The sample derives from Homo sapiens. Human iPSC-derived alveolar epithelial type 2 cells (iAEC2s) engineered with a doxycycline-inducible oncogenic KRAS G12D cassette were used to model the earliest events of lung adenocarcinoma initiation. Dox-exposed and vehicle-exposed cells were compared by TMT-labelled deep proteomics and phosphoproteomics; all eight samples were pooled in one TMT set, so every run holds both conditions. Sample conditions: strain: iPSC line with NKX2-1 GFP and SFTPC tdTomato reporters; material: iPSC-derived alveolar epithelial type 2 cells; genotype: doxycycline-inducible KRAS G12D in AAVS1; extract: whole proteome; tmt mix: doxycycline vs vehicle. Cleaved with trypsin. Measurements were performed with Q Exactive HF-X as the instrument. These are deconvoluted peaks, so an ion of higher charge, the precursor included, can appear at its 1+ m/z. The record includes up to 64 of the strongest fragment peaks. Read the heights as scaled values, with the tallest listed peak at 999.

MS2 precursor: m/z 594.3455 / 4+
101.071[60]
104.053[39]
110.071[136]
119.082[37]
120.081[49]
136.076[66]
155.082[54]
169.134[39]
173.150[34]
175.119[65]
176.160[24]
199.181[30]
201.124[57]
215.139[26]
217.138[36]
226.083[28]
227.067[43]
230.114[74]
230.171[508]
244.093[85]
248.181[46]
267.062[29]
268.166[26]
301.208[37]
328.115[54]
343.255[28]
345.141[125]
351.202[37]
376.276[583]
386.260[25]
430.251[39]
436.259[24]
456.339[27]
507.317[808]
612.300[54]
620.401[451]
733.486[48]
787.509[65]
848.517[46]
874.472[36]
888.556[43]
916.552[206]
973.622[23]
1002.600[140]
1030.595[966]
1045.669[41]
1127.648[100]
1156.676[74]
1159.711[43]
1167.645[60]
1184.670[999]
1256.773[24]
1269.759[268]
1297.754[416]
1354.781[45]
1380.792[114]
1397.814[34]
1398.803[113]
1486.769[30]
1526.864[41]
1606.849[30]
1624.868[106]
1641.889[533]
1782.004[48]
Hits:
  [TMT6plex]-AEK[TMT6plex]ENPGLTQDIIMK[TMT6plex] (confidence 99%)
Formula: C96[13C]12H183N22[15N]3O31S
Mass error: -0.7 ppm
Protein match: Programmed cell death protein 10 (PDCD10, Q9BUL8)
Organism: Homo sapiens
Observed mass: 2373.353 Da
Residues the ladder does not order: none
What each peak is: 101.071 (Q immonium); 104.053 (M immonium); 155.082 (internal PG); 215.139 (internal LT); 226.083 (internal EN-H2O); 230.114 (internal TQ); 230.171 (tag ion); 244.093 (internal EN); 268.166 (internal PGL); 301.208 (b1); 345.141 (internal TQD); 376.276 (y1); 430.251 (b2); 507.317 (y2); 612.300 (internal PGLTQD); 620.401 (y3); 733.486 (y4); 787.509 (b3); 848.517 (y5); 888.556 (a4); 916.552 (b4); 1002.600 (a5); 1030.595 (b5); 1127.648 (b6); 1156.676 (a7); 1167.645 (b7-NH3); 1184.670 (b7); 1269.759 (a8); 1297.754 (b8); 1380.792 (b9-H2O); 1398.803 (b9); 1526.864 (b10); 1624.868 (b11-NH3); 1641.889 (b11)